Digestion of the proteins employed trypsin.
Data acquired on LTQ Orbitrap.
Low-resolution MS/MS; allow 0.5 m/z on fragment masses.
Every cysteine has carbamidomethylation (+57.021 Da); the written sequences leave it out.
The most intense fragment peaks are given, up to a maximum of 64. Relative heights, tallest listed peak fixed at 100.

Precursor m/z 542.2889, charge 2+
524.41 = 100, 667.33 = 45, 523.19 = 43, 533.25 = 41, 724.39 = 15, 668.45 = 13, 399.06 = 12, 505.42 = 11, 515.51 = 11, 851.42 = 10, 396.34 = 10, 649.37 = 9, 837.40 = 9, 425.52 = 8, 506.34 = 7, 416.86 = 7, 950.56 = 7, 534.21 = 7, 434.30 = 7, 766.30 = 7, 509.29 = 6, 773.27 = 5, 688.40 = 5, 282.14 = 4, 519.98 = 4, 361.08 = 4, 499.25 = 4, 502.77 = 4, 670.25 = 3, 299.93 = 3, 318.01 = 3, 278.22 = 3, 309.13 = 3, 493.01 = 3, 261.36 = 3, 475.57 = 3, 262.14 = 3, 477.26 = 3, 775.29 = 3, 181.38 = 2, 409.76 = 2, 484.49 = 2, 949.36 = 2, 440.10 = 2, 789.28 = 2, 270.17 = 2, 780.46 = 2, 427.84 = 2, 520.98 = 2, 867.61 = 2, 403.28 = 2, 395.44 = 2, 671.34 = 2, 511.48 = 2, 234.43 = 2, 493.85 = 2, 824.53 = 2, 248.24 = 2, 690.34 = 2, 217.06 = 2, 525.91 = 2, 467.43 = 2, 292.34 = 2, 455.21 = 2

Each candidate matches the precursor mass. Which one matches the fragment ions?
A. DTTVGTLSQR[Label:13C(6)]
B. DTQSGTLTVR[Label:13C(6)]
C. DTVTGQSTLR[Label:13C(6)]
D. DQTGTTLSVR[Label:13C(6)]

A fits best.

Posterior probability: 99%
Peak assignments:
217.06,b2
309.13,y2
318.01,b3
396.34,y3
399.06,b4-H2O
509.29,y4
533.25,prec-H2O++
649.37,y6-H2O
667.33,y6
668.45,y6 13C
670.25,b7-H2O
688.40,b7
766.30,y7
775.29,b8
867.61,y8
950.56,y9-H2O